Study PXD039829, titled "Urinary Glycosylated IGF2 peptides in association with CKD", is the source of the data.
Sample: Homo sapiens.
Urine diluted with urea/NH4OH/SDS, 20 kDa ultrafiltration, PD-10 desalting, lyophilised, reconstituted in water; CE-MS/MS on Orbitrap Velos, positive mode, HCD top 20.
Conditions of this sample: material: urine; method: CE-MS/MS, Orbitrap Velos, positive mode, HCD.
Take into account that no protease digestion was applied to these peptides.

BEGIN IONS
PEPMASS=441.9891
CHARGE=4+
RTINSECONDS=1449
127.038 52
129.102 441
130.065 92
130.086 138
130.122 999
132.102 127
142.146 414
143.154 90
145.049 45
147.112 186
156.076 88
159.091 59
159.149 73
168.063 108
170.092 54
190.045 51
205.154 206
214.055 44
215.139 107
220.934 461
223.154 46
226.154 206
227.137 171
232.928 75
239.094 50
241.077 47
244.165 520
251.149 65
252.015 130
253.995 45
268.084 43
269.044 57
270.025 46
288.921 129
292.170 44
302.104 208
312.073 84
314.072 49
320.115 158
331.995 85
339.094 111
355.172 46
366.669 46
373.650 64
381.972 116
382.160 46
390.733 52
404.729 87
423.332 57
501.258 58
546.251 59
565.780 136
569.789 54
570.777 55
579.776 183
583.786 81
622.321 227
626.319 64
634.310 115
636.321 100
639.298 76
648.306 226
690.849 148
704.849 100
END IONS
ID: LENEDRRSASLHLPK, 0.90
Modified residues: none
Monoisotopic mass: 1763.9278 Da
Precursor mass error: -0.3 ppm
Share of listed intensity explained: 26%
Source protein: Alpha-1-antitrypsin (SERPINA1, P01009)
Peak assignments: 129.102 is y1-H2O | 130.086 is y1-NH3 | 147.112 is y1 | 215.139 is a2 | 226.154 is y2-H2O | 227.137 is y2-NH3 | 244.165 is y2 | 570.777 is b10-H2O²⁺ | 579.776 is b10²⁺ | 636.321 is b11²⁺ | 704.849 is b12²⁺